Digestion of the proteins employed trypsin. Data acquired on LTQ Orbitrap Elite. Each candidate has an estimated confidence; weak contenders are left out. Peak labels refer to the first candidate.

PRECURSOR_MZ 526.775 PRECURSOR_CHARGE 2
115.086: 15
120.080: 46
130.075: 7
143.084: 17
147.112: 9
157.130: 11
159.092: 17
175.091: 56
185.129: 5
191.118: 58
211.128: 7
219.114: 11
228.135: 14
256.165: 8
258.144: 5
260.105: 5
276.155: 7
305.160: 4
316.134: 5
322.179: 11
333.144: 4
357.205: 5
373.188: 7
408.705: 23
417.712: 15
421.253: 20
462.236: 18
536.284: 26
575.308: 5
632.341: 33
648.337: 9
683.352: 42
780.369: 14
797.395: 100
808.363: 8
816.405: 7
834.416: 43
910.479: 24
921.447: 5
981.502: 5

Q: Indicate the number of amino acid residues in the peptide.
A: It contains 9 residues.

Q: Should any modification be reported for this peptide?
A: The answer is no.

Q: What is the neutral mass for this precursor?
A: 1051.535 Da. Working: subtract the proton mass 1.00728 from the m/z, then multiply by 2.

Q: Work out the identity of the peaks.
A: 421.25 [y3], 536.28 [y4], 683.35 [y5], 797.40 [y6], 910.48 [y7], 143.08 [b2], 256.17 [b3], 305.16 [y2-NH3], 780.37 [y6-NH3], 115.09 [a2], 185.13 [int(AI)], 228.14 [int(IN)], 120.08 [F immonium]

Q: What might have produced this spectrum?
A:
#1 AAINFDVFR	probable, 90%

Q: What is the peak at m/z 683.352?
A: The peak at m/z 683.352 belongs to y5, i.e. the last 5 residues (FDVFR), charge 1+.

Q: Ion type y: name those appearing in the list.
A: y3, y4, y5, y6 and y7.